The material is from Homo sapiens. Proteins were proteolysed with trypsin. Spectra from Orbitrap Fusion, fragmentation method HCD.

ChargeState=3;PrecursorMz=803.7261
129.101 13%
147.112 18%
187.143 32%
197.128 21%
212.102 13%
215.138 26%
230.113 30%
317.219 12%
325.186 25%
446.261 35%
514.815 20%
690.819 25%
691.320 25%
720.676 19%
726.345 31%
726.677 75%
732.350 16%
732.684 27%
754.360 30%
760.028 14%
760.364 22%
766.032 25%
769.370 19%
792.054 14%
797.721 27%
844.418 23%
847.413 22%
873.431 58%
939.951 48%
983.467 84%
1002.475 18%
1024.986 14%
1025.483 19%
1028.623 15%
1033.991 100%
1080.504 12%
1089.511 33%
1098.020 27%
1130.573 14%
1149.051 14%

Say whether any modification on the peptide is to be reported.
None to report.

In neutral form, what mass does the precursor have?
Multiplying (m/z − 1.00728) by 3 gives a neutral mass of 2408.156 Da.

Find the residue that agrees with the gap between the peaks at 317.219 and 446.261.
The two peaks differ by 129.042; this matches glutamate (E), residue mass 129.043.

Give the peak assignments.
147.112 is y1, 317.219 is y3, 446.261 is y4, 873.431 is y9, 1002.475 is y10, 1130.573 is y11, 847.413 is y16++, 939.951 is y18++, 983.467 is y19++, 1033.991 is y20++, 1098.020 is y21++, 732.350 is y21+++, 766.032 is y22+++, 215.138 is b2, 129.101 is y1-H2O, 1024.986 is y20-H2O++, 1025.483 is y20-NH3++, 1089.511 is y21-NH3++, 197.128 is b2-H2O, 325.186 is b3-H2O, 760.364 is b14-NH3++, 187.143 is a2, 797.721 is precursor-H2O+++, 212.102 is internal-TQ-H2O, 230.113 is internal-TQ, 732.684 is y21+++ M+1

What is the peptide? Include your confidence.
LTQTSGQSTHTHKEPASGDEGIK - 99%